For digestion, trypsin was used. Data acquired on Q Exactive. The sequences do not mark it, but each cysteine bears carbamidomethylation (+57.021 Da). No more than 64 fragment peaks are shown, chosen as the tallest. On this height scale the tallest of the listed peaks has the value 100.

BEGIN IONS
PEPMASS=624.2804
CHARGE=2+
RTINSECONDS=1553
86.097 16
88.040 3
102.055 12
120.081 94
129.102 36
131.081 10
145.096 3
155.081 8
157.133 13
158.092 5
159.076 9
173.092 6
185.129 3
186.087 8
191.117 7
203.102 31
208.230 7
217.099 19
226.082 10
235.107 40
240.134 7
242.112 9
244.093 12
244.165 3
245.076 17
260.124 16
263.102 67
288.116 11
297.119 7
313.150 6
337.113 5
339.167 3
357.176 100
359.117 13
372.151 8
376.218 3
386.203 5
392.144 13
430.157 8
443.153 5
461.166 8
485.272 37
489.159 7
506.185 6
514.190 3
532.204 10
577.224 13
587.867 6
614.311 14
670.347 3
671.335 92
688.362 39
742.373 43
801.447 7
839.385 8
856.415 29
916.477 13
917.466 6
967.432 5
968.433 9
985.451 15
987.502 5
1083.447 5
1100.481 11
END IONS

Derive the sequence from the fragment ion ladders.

Precursor record: m/z 624.2804 | charge 2+ | neutral mass 1246.546 Da.

The y ladder begins at 19.018 (water plus a proton) and is read from the C-terminus:
y2 203.102: +184.084 = a gap, perhaps P + S
y3 260.124: +57.022 = G
y4 357.176: +97.052 = P
y5 485.272: +128.096 = K
y6 614.311: +129.039 = E
y7 671.335: +57.024 = G
y8 742.373: +71.038 = A
y9 856.415: +114.042 = N
y10 985.451: +129.036 = E
y11 1100.481: +115.030 = D
Last y ion to MH+: 147.07 = F

b-ion series, N-terminus onward, starting at 1.007 (a proton):
b2 263.102: +262.095 = a gap, perhaps D + F, or M + M
b3 392.144: +129.042 = E
b4 506.185: +114.041 = N
b5 577.224: +71.039 = A

These steps get as far as FDENAGEKPG[gap 184.084], leaving the gaps open.

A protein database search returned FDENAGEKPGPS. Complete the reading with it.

PS weighs 184.085, for the gap of 184.084.
The peptide's calculated mass is 1246.547 Da.

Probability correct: 99%
Ion assignments:
| m/z | ion |
|---|---|
| 88.040 | y_1-H2O |
| 102.055 | immonium E |
| 120.081 | immonium F |
| 155.081 | int. PG |
| 158.092 | int. NA-CO |
| 186.087 | int. NA |
| 203.102 | y_2 |
| 226.082 | int. EN-H2O |
| 235.107 | a_2 |
| 242.112 | y_3-H2O |
| 244.093 | int. EN |
| 245.076 | int. DE |
| 260.124 | y_3 |
| 263.102 | b_2 |
| 339.167 | y_4-H2O |
| 357.176 | y_4 |
| 359.117 | int. DEN |
| 372.151 | int. ENAG |
| 386.203 | int. AGEK |
| 392.144 | b_3 |
| 430.157 | int. DENA |
| 485.272 | y_5 |
| 489.159 | b_4-NH3 |
| 506.185 | b_4 |
| 577.224 | b_5 |
| 614.311 | y_6 |
| 671.335 | y_7 |
| 742.373 | y_8 |
| 839.385 | y_9-NH3 |
| 856.415 | y_9 |
| 968.433 | y_10-NH3 |
| 985.451 | y_10 |
| 1083.447 | y_11-NH3 |
| 1100.481 | y_11 |
Further peaks fit a co-eluting peptide: SATADLPSQTQK, charge 2, m/z 623.82; its peaks: b_2 159.076, y_3 376.218, y_6 688.362, y_7 801.447, y_8 916.477